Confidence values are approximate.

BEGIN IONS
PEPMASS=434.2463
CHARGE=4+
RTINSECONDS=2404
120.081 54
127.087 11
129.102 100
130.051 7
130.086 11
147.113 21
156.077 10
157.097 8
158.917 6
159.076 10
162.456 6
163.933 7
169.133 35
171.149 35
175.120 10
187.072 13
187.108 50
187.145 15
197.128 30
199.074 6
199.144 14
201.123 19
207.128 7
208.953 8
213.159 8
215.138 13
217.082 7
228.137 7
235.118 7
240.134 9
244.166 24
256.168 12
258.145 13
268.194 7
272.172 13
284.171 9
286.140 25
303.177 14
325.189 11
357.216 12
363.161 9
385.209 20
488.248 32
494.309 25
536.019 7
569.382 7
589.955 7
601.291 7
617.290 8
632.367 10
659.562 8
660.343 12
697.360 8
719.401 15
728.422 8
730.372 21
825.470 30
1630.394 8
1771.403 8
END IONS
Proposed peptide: VVGEVTPVQPPHPLHK
Certainty: 99%
Other contenders: none
Calculated mass: 1732.9624 Da
Share of listed intensity explained: 32%
Bonds covered: 8 of 15
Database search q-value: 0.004
Measured neutral mass: 1732.956 Da
Residues whose order the peaks leave open: V5-Q9, P11-H12, P13-L14
Marked peaks: 147.113 y1 | 284.171 y2 | 494.309 y4 | 728.422 y6 | 825.470 y7 | 199.144 b2 | 256.168 b3 | 385.209 b4 | 129.102 y1-18 | 130.086 y1-17 | 171.149 a2 | 357.216 a4

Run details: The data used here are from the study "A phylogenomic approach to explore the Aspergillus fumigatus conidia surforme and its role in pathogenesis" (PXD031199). Enzymatic digestion was performed using trypsin. The spectra were recorded on Q Exactive HF.